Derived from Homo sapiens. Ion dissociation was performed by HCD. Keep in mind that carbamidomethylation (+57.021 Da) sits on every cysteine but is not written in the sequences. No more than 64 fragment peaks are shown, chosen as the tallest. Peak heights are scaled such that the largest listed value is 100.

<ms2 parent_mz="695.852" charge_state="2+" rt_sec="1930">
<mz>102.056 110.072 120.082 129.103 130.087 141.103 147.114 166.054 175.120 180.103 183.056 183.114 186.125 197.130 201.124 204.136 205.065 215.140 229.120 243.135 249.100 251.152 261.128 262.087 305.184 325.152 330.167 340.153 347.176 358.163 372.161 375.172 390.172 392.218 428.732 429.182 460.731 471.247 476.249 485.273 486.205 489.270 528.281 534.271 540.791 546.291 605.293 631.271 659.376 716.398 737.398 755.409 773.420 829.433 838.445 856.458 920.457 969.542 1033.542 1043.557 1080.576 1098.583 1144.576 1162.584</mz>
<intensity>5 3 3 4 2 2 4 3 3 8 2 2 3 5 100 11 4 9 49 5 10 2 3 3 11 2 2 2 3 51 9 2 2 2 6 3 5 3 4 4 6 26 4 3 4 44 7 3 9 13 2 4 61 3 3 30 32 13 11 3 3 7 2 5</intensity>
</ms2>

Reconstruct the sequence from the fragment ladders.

In neutral form, the 2+ precursor at m/z 695.852 has a mass of 1389.689 Da.

y fragments, read from the C-terminus, starting with one water and one proton (19.018):
y1 147.114: +128.096 = K
y2 204.136: +57.022 = G
y3 305.184: +101.048 = T
y4 392.218: +87.034 = S
y5 489.270: +97.052 = P
y6 546.291: +57.021 = G
y7 659.376: +113.085 = L/I
y8 716.398: +57.022 = G
y9 773.420: +57.022 = G
y10 920.457: +147.037 = M(+15.99)
y11 1033.542: +113.085 = L/I
y12 1162.584: +129.042 = E
MH+ - last y ion: 228.11 = a gap that may be D + L/I, or E + V, or M + P (this step gives no order)

b series, read from the N-terminus, starting from a proton (1.007):
b2 229.120: +228.113 = a gap that may be D + L/I, or E + V, or M + P (this step gives no order)
b3 358.163: +129.043 = E
b4 471.247: +113.084 = L/I

These singly charged ions give only part of the sequence: [gap 228.113]ELM(+15.99)GGLGPSTGK. L = Leu or Ile.

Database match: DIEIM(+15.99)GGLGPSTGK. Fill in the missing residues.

228.113: DI, 228.111 by calculation
Calculated mass 1389.681 Da; observed 1389.689 Da.

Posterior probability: 99%
Peak labels: 102.06 (imm. E), 129.10 (y1-H2O), 130.09 (y1-NH3), 147.11 (y1), 186.13 (y2-H2O), 201.12 (a2), 204.14 (y2), 205.07 (int(M(+15.99)G)), 215.14 (int(IE-CO)), 229.12 (b2), 243.14 (int(IE)), 261.13 (int(IM(+15.99))), 262.09 (int(M(+15.99)GG)), 305.18 (y3), 330.17 (a3), 340.15 (b3-H2O), 358.16 (b3), 372.16 (int(EIM(+15.99)-H2O)), 375.17 (int(IM(+15.99)GG)), 390.17 (int(EIM(+15.99))), 392.22 (y4), 428.73 (y10-CH4SO^2), 460.73 (y10^2), 471.25 (b4), 489.27 (y5), 528.28 (y6-H2O), 546.29 (y6), 659.38 (y7), 716.40 (y8), 755.41 (y9-H2O), 773.42 (y9), 856.46 (y10-CH4SO), 920.46 (y10), 969.54 (y11-CH4SO), 1033.54 (y11), 1098.58 (y12-CH4SO), 1144.58 (y12-H2O), 1162.58 (y12)